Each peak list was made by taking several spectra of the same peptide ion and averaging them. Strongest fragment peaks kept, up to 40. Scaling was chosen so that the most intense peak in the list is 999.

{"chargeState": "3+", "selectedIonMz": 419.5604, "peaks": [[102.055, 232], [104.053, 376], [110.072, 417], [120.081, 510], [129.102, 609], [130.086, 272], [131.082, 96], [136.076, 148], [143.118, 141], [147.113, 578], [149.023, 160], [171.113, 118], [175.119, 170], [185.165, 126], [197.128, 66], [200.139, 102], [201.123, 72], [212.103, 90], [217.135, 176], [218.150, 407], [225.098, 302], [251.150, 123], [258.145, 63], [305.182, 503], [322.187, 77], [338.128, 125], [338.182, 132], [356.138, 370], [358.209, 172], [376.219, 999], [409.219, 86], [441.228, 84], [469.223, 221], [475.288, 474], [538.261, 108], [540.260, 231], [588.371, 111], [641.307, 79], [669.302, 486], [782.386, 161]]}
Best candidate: MSHLAELVASAK
Estimated confidence: 99%
Runners-up: n/a
Mods: none
Calculated mass: 1255.6595 Da
Matched intensity: 83%
Protein: Phenylalanine--tRNA ligase alpha subunit (pheS, P08312)
Position in protein: 1-12
Protein's organism: Escherichia coli
Explained peaks: 376.219 y4; 129.102 y1-H2O; 147.113 y1; 305.182 y3; 669.302 b6; 475.288 y5; 110.072 imm H; 218.150 y2; 104.053 imm M; 356.138 b3; 225.098 int SH; 130.086 y1-NH3; 102.055 imm E; 540.260 b5; 469.223 b4; 358.209 y4-H2O; 782.386 b7; 143.118 int VA-CO; 338.182 int SHL; 338.128 b3-H2O; 251.150 int HL; 171.113 int VA; 588.371 y6; 200.139 y2-H2O; 409.219 int SHLA; 441.228 b8^2; 641.307 a6; 322.187 int HLA; 201.123 y2-NH3; 258.145 int VAS

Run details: The biological source of the sample is Escherichia coli. Fragmentation was carried out by HCD.